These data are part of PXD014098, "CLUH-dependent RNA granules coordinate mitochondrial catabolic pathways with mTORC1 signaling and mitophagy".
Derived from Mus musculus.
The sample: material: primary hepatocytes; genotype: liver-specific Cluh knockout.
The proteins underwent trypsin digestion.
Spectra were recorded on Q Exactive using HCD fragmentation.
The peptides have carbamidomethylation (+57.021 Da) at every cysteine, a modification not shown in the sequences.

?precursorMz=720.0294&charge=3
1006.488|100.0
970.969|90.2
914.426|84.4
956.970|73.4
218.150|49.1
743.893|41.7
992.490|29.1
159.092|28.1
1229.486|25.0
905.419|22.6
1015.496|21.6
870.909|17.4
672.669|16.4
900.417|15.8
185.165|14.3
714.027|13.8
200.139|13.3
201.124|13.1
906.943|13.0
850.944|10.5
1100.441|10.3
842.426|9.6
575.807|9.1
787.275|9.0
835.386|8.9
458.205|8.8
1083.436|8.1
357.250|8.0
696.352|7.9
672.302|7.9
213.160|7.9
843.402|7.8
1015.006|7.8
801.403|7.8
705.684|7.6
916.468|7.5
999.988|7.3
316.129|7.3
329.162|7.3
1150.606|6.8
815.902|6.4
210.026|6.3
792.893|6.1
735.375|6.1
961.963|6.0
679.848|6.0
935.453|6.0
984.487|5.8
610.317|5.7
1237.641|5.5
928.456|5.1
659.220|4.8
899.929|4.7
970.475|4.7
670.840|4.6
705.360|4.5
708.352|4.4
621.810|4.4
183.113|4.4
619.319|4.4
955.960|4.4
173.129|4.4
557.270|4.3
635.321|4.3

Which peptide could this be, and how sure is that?
* AAWEVDSGRRNTYYASIAK: 0.99

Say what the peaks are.
159.092 -> imm W, 200.139 -> y2-H2O, 201.124 -> y2-NH3, 218.150 -> y2, 316.129 -> int(WE), 329.162 -> b3, 458.205 -> b4, 557.270 -> b5, 621.810 -> b11²⁺, 672.302 -> b6, 672.669 -> y17³⁺, 696.352 -> y18³⁺, 714.027 -> prec-H2O³⁺, 735.375 -> y13-NH3²⁺, 743.893 -> y13²⁺, 792.893 -> y14-NH3²⁺, 801.403 -> y14²⁺, 835.386 -> b14²⁺, 842.426 -> y15-NH3²⁺, 850.944 -> y15²⁺, 870.909 -> b15²⁺, 905.419 -> b16-H2O²⁺, 906.943 -> y16-NH3²⁺, 914.426 -> b16²⁺, 916.468 -> y8, 961.963 -> b17-H2O²⁺, 970.969 -> b17²⁺, 999.988 -> y17-NH3²⁺, 1006.488 -> b18²⁺